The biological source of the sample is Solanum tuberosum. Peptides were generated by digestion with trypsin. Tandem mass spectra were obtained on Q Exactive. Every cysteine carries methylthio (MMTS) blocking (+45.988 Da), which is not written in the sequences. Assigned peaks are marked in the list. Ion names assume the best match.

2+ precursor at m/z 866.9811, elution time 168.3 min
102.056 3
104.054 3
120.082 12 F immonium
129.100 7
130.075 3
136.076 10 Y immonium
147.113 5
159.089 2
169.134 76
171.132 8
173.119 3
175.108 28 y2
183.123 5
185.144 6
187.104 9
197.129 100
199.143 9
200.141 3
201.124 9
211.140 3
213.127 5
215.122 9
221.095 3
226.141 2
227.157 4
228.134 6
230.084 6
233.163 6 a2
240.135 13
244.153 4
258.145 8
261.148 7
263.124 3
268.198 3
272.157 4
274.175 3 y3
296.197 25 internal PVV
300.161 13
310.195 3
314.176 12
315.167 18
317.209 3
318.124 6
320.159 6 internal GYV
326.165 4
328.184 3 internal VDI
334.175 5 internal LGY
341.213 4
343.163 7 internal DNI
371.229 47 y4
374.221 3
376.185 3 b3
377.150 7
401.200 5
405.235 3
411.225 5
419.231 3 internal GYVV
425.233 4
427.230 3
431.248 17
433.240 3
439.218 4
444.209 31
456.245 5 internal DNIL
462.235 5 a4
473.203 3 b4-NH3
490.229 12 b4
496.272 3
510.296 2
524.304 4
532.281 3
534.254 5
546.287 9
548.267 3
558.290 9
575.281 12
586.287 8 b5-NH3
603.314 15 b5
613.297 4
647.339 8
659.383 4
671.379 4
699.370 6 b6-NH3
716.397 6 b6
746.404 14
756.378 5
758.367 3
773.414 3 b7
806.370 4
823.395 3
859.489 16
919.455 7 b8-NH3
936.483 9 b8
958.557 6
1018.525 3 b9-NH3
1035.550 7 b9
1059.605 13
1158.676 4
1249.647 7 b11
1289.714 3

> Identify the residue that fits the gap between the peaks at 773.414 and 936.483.
A gap of 163.069 fits tyrosine (Y), residue mass 163.063.

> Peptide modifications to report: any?
The answer is no.

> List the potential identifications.
LFDNILGYVVDIPVVG
Confidence: secure, 99%

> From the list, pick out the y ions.
y2, y3 and y4.